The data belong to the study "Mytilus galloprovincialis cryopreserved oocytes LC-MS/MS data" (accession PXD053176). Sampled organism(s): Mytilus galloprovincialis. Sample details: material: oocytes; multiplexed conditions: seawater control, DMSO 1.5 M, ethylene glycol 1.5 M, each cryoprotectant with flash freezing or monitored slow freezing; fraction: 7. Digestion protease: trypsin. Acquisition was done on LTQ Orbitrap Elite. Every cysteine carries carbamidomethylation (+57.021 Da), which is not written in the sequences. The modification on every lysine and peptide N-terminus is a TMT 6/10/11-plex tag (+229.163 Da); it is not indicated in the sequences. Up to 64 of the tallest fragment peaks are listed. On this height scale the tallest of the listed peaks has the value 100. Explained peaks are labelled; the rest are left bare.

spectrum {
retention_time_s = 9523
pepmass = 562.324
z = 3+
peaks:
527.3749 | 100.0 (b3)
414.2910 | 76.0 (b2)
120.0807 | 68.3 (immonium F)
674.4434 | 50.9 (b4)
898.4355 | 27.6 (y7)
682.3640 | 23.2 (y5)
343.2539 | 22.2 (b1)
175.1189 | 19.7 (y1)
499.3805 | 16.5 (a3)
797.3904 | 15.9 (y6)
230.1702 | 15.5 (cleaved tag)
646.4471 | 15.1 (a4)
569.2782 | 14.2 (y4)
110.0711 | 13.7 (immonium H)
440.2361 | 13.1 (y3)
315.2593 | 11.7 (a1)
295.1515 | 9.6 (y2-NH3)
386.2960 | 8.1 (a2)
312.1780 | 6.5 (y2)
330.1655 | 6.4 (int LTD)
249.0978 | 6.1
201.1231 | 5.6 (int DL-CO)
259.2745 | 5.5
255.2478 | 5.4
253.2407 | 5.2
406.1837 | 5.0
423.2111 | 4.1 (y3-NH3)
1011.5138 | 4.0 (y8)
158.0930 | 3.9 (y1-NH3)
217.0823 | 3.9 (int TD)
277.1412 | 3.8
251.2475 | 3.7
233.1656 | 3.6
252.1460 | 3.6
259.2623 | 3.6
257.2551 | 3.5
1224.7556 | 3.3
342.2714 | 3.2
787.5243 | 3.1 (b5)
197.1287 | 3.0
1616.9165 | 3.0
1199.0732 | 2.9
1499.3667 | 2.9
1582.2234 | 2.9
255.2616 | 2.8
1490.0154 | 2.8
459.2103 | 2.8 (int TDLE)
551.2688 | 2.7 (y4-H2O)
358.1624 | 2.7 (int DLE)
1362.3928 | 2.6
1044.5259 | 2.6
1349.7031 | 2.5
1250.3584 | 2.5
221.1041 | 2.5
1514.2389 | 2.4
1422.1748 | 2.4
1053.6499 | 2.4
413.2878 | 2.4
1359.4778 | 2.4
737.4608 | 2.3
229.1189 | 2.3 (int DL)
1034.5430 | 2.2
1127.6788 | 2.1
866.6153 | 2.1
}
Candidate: IALFLTDLEQHR (firm, 99%)
Modified residues: only the fixed ones | Molecular formula: C74[13C]4H126N19[15N]O21 | Organism: Mytilus galloprovincialis | Measured neutral mass: 1683.950 Da